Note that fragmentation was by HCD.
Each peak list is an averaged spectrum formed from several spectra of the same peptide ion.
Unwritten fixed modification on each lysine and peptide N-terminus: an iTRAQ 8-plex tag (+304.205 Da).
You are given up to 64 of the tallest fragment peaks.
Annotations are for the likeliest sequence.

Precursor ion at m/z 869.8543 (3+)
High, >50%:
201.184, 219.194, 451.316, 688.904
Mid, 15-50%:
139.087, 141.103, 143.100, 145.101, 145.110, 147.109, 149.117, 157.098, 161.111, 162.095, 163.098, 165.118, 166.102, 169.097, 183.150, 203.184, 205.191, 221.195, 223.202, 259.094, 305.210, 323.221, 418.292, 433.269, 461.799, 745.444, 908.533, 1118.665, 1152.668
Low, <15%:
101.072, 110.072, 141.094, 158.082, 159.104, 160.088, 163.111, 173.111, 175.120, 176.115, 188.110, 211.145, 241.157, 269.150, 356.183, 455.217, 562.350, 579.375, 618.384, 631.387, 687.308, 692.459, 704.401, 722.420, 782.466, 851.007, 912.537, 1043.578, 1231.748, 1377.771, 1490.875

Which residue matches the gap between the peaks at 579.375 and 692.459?
The residue mass of leucine or isoleucine (L/I) is 113.084, which matches the gap of 113.084.

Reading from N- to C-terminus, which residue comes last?
Lysine, symbol K.

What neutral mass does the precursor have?
The expression (m/z − 1.00728) × 3 evaluates to 2606.541 Da.

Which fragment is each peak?
imm. Q = 101.072, cleaved tag = 305.210, b1 = 433.269, y1 = 451.316, internal PLED = 455.217, b3++ = 461.799, y2-NH3 = 562.350, y2 = 579.375, b6++ = 631.387, b7++ = 688.904, y3 = 692.459, b8++ = 745.444, y5 = 908.533, y7 = 1118.665, y8 = 1231.748

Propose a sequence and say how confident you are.
QGKPLEDLPLSELQK (0.99)

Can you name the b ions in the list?
b1, b3, b6, b7 and b8.

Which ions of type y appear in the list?
y1, y2, y3, y5, y7 and y8.

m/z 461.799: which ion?
That peak, m/z 461.799, is b3++: the first 3 residues (QGK), charge 2+.

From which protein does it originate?
Argininosuccinate lyase (argH, P11447), residues 398 to 412.